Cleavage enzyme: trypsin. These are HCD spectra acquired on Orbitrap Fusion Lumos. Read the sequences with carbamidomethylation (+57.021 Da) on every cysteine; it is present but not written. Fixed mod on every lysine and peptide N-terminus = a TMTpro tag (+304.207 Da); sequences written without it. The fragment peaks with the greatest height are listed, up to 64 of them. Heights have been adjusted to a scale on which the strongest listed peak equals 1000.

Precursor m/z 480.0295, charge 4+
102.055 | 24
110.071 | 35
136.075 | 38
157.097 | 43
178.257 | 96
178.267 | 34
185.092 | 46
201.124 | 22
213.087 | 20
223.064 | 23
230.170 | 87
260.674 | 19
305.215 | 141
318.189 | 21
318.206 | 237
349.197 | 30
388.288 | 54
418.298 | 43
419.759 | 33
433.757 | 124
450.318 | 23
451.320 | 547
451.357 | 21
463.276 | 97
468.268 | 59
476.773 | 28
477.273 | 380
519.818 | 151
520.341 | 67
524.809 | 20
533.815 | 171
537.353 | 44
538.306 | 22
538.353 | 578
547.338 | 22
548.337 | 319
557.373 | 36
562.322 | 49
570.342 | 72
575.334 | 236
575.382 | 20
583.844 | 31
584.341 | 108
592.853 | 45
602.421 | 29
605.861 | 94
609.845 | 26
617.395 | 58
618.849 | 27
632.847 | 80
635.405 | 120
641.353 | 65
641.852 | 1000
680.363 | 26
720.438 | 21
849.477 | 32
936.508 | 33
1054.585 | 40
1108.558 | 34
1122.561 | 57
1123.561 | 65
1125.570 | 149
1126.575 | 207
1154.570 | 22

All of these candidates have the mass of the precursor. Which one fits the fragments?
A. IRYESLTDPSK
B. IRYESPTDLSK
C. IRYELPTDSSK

Option A.

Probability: 99%
Annotation: 102.055 = imm. E; 136.075 = imm. Y; 157.097 = int(PS-CO); 185.092 = int(PS); 201.124 = int(SL); 213.087 = int(DP); 260.674 = y2-H2O 2+; 305.215 = intact tag; 318.206 = y3 2+; 418.298 = b1; 433.757 = b4 2+; 451.320 = y1; 468.268 = b5-H2O 2+; 477.273 = b5 2+; 520.341 = y2-H2O; 524.809 = b6-H2O 2+; 533.815 = b6 2+; 538.353 = y2; 557.373 = b2-NH3; 575.334 = b7-H2O 2+; 584.341 = b7 2+; 617.395 = y3-H2O; 632.847 = b8-H2O 2+; 635.405 = y3; 641.852 = b8 2+; 720.438 = b3-NH3; 849.477 = b4-NH3; 936.508 = b5-NH3